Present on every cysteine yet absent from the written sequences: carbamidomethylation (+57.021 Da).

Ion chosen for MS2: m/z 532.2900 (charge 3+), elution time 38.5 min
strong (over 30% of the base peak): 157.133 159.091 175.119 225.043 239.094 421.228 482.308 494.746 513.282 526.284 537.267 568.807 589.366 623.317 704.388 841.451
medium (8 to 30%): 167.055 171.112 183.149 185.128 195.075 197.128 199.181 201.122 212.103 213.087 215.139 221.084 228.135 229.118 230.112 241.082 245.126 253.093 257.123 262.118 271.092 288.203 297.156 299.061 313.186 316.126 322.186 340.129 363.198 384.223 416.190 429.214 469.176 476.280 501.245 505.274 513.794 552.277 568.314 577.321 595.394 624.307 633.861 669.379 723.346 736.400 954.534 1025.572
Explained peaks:
- AL-CO internal, 157.133
- y1, 175.119
- AL internal, 185.128
- IT-H2O internal, 197.128
- DL-CO internal, 201.122
- IT internal, 215.139
- DL internal, 229.118
- a2, 230.112
- b2-NH3, 241.082
- y2-NH3, 245.126
- HD internal, 253.093
- ALQ internal, 313.186
- ALH internal, 322.186
- y3, 363.198
- ALQA internal, 384.223
- y7++, 421.228
- y4, 476.280
- b9-H2O++, 494.746
- precursor-H2O+++, 526.284
- b5-H2O, 552.277
- y10-H2O++, 568.314
- y10-NH3++, 568.807
- y10++, 577.321
- y5, 589.366
- b6-H2O, 623.317
- y11++, 633.861
- y12++, 669.379
- y6, 704.388
- b7-H2O, 736.400
- y7, 841.451
- y8, 954.534
- y9, 1025.572
Top hit: QEALQALHDLITSR, probability 99%
Modifications: none
Calculated monoisotopic mass: 1593.8475 Da
Explained intensity: 56%
Bond coverage: 11 of 13
Precursor neutral mass: 1593.848 Da

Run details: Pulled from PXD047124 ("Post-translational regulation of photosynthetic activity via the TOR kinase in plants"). This sample is of Nicotiana benthamiana origin. Protease used: trypsin. The measurements used Q Exactive as the mass spectrometer and HCD for fragmentation.